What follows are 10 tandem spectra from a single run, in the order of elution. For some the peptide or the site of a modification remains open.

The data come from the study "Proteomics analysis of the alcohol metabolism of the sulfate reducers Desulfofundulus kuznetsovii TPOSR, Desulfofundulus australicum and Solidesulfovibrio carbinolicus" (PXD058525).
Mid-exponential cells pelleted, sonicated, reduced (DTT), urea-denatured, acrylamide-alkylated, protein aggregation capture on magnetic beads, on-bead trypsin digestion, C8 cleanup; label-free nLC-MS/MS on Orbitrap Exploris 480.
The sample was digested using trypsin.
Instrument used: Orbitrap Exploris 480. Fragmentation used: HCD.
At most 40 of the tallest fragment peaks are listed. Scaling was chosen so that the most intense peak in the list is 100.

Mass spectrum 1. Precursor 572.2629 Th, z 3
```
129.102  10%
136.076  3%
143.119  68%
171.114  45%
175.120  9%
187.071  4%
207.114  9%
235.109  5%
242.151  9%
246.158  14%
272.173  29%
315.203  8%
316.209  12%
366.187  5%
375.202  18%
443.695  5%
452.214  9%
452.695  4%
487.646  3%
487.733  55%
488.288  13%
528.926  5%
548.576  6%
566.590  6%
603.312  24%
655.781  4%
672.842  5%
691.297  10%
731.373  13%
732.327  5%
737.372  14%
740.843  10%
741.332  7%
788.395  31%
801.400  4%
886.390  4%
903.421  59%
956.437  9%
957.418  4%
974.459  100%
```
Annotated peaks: 175.120 y1, 655.781 y13²⁺, 691.297 y14²⁺, 740.843 y15²⁺, 235.109 b2, 452.695 b8²⁺, 732.327 y15-NH3²⁺, 886.390 b8-H2O, 443.695 b8-H2O²⁺, 207.114 a2, 566.590 parent-NH3³⁺, 136.076 immonium Y
Rank 1: AYVAGEFKPGGGSHSGR and a calcium ion in place of two protons (+37.947 Da), position not fixed by the fragments, low

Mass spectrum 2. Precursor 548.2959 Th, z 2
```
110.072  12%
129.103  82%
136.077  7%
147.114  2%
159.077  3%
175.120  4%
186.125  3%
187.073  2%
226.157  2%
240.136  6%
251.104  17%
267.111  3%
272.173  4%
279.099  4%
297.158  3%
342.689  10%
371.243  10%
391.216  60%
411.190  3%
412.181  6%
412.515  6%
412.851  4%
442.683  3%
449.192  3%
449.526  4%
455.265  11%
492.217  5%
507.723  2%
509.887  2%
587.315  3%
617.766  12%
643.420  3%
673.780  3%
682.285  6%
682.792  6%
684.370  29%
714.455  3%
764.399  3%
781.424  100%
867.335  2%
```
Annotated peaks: 175.120 y1, 272.173 y2, 371.243 y3, 587.315 y5, 684.370 y6, 342.689 y6²⁺, 781.424 y7, 391.216 y7²⁺, 455.265 y8²⁺, 187.073 b2, 764.399 y7-NH3, 297.158 b3-H2O, 159.077 a2, 226.157 int KP, 411.190 int PPTD
Rank 1: GEKPPTDVPR, very high

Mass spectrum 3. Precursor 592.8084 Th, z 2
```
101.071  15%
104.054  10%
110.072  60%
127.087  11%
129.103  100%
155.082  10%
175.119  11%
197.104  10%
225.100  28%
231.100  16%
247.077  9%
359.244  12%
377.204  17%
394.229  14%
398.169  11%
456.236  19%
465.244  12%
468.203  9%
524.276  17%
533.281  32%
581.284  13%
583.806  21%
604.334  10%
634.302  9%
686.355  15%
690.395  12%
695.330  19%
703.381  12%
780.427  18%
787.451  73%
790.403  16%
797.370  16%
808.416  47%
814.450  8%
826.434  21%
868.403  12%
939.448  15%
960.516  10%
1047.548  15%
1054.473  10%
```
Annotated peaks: 377.204 y3, 604.334 y6, 960.516 y9, 1047.548 y10, 524.276 y10²⁺, 225.100 b2, 468.203 b4, 581.284 b5, 695.330 b7, 808.416 b8, 533.281 b10²⁺, 231.100 y2-H2O, 790.403 b8-H2O, 197.104 a2, 583.806 parent-H2O²⁺, 110.072 immonium H
Rank 1: HSGWIGGLKET, very high

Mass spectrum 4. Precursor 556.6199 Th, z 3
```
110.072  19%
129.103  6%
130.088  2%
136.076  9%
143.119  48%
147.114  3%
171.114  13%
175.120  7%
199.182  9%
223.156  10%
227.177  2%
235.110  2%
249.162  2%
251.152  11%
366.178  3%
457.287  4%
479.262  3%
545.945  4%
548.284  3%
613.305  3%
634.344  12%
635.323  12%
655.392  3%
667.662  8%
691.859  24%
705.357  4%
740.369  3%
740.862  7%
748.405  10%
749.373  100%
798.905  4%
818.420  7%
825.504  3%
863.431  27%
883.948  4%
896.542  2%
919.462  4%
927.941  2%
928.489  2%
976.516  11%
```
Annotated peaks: 175.120 y1, 457.287 y8²⁺, 634.344 y11²⁺, 691.859 y12²⁺, 749.373 y13²⁺, 798.905 y14²⁺, 171.114 b2, 655.392 y5-NH3, 825.504 y7-NH3, 896.542 y8-NH3, 740.369 y13-H2O²⁺, 740.862 y13-NH3²⁺, 143.119 a2
Rank 1: AVDDD(-h2o)EQAGIEIVRR, very low or AVDDDE(-h2o)QAGIEIVRR, very low
The peaks do not settle the modification site.

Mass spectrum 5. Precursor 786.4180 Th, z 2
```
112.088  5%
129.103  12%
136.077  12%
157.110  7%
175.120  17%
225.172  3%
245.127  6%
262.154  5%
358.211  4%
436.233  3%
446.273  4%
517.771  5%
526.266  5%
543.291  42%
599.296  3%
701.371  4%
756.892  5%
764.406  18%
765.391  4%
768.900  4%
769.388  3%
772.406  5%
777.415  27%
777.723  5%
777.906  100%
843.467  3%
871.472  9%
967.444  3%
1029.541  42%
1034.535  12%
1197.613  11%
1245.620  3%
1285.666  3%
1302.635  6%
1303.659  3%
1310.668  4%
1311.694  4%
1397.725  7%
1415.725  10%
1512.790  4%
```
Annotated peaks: 175.120 y1, 262.154 y2, 701.371 y5, 1029.541 y8, 1245.620 y10, 1302.635 y11, 1415.725 y12, 543.291 b5, 772.406 b7, 871.472 b8, 436.233 b8²⁺, 1034.535 b9, 517.771 b9²⁺, 1197.613 b10, 599.296 b10²⁺, 1310.668 b11, 1397.725 b12, 157.110 y1-H2O, 245.127 y2-NH3, 358.211 y3-NH3, 526.266 b5-NH3, 777.415 parent-H2O²⁺, 777.906 parent-NH3²⁺, 112.088 immonium R-NH3, 136.077 immonium Y
Rank 1: RLGTDTQVYYISR, very high

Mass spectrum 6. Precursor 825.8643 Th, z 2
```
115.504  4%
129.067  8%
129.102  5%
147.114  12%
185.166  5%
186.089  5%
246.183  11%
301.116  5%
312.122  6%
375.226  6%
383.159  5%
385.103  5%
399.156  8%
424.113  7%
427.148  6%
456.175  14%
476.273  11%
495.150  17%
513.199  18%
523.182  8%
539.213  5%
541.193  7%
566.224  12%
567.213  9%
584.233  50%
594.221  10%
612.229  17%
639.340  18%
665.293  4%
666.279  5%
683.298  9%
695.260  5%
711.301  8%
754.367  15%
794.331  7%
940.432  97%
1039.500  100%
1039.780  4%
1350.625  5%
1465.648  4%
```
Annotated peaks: 147.114 y1, 246.183 y2, 375.226 y3, 476.273 y4, 639.340 y5, 754.367 y6, 940.432 y8, 1039.500 y9, 1350.625 y12, 1465.648 y13, 129.067 b2, 186.089 b3, 301.116 b4, 612.229 b7, 711.301 b8, 129.102 y1-H2O, 495.150 b6-H2O, 594.221 b7-H2O, 584.233 a7, 312.122 int D(-h2o)DV, 385.103 int GDD(-h2o)D, 427.148 int DD(-h2o)DV
Rank 1: AGGDD(-h2o)DVVDADYTEVK, low or AGGDDD(-h2o)VVDADYTEVK, low
The peaks do not settle the modification site.

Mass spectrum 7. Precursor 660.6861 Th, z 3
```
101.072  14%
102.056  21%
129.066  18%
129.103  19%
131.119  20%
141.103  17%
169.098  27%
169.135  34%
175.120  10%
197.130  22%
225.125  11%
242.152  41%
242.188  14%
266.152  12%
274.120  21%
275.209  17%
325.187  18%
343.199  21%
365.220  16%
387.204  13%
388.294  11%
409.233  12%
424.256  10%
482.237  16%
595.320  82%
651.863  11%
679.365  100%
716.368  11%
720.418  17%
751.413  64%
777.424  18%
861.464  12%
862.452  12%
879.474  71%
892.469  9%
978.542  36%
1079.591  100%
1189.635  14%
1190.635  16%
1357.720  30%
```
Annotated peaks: 175.120 y1, 892.469 y7, 1189.635 y10, 595.320 y10²⁺, 1357.720 y12, 679.365 y12²⁺, 777.424 y14²⁺, 861.464 y16²⁺, 129.066 b2, 101.072 a2, 266.152 int PAP, 365.220 int PAPV, 102.056 immonium E, 1190.635 y10 iso1
Rank 1: GAEPAPVPAPTVELTDKMR as its M+1 isotope, high

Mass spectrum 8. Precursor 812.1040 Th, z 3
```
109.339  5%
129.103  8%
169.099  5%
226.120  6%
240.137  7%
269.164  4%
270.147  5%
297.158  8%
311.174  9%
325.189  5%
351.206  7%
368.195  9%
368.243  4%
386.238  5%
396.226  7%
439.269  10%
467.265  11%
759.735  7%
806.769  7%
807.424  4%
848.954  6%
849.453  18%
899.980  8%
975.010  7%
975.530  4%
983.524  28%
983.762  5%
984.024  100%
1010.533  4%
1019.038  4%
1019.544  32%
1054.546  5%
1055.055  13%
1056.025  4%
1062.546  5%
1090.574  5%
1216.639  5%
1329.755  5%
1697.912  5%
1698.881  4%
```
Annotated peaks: 848.954 y17²⁺, 983.524 y20²⁺, 1019.038 y21²⁺, 1054.546 y22²⁺, 325.189 b4, 396.226 b5, 467.265 b6, 975.010 y20-NH3²⁺, 1010.533 y21-NH3²⁺, 807.424 b18-NH3²⁺, 129.103 a2, 439.269 a6, 226.120 int GPA, 240.137 int PAA, 270.147 int PAT, 297.158 int GPAA, 311.174 int PAAA, 849.453 y17²⁺ iso1, 984.024 y20²⁺ iso1, 1019.544 y21²⁺ iso1, 1055.055 y22²⁺ iso1
Rank 1: VGPAAAPATPEAAIAADRLEAGPTSK as its M+2 isotope, low

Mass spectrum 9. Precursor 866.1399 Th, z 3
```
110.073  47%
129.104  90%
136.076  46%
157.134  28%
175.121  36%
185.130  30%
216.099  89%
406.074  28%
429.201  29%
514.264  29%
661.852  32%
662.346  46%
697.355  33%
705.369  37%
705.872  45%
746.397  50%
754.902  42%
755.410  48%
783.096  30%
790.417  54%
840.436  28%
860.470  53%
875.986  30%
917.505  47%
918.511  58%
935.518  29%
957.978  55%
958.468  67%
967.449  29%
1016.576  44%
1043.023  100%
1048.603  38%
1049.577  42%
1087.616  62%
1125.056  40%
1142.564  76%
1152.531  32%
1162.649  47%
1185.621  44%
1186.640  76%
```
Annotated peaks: 175.121 y1, 917.505 y9, 1016.576 y10, 1087.616 y11, 1185.621 b11, 661.852 b12²⁺, 705.369 b13²⁺, 754.902 b14²⁺, 790.417 b15²⁺, 746.397 b14-NH3²⁺, 110.073 immonium H, 136.076 immonium Y, 705.872 b13²⁺ iso1, 755.410 b14²⁺ iso1, 918.511 y9 iso1
Rank 1: GYGLRPGELLEHSVAVAVASETLAR as its M+1 isotope, high

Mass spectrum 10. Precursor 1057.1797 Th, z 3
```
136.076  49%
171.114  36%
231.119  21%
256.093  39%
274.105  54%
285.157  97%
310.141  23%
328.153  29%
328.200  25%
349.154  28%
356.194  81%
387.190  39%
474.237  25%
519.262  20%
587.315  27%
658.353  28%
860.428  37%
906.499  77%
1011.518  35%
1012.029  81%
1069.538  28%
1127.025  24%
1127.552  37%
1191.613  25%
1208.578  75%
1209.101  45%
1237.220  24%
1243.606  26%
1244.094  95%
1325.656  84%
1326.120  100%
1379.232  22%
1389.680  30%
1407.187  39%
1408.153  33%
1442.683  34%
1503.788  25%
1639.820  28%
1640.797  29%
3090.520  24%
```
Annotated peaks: 587.315 y5, 658.353 y6, 860.428 y8, 1640.797 y15, 1012.029 y19²⁺, 1069.538 y20²⁺, 1127.025 y21²⁺, 1208.578 y22²⁺, 1244.094 y23²⁺, 1442.683 y26²⁺, 171.114 b2, 285.157 b3, 356.194 b4, 519.262 b5, 328.200 a4, 349.154 int NAY, 136.076 immonium Y
Rank 1: AVNAYYAYDDPTALHLAQQ(deam)AMAMAPDSLR as its M+1 isotope, low or AVNAYYAYDDPTALHLAQ(deam)QAMAMAPDSLR as its M+1 isotope, low or AVNAYYAYDDPTALHLAQQAMAMAPDSLR as its M+2 isotope, very low
A deamidated peptide is hard to tell from a heavier isotope of the unmodified one.